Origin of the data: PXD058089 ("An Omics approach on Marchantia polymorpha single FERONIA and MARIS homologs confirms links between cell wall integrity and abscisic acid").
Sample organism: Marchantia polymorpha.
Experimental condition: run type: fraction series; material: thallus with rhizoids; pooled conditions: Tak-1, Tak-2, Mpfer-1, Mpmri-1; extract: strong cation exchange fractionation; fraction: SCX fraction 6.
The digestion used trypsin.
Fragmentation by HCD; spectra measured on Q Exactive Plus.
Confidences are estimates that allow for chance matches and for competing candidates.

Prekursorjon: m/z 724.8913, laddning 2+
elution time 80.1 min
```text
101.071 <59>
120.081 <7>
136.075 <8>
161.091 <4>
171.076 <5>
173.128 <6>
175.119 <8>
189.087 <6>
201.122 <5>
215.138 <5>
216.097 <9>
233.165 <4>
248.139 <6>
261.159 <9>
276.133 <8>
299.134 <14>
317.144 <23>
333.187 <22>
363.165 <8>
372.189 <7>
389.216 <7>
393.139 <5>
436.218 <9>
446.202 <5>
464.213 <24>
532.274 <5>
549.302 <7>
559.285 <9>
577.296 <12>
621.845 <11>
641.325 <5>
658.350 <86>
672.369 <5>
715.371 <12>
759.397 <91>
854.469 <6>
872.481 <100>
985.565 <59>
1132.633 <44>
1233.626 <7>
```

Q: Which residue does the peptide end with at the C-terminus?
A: Arginine (R)

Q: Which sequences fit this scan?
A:
* TSQFLLTPIDASR	99%

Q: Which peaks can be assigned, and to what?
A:
101.071  imm Q
120.081  imm F
161.091  a2
171.076  b2-H2O
175.119  y1
189.087  b2
215.138  int LT
216.097  int SQ
233.165  int FL-CO
248.139  int QF-CO
261.159  int FL
276.133  int QF
299.134  b3-H2O
317.144  b3
333.187  y3
363.165  int SQF
389.216  int QFL
436.218  a4
446.202  b4-H2O
464.213  b4
549.302  a5
559.285  b5-H2O
577.296  b5
621.845  y11-H2O++
641.325  y6-NH3
658.350  y6
672.369  b6-H2O
759.397  y7
854.469  y8-H2O
872.481  y8
985.565  y9
1132.633  y10

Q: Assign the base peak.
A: The annotation at m/z 872.481 is y8, which stands for the last 8 residues (LTPIDASR), charge 1+.

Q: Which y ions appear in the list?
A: y1, y3, y6, y7, y8, y9 and y10.

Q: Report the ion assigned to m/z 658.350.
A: The m/z 658.350 peak is y6, meaning the last 6 residues (PIDASR), charge 1+.

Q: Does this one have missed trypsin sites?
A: Zero missed sites.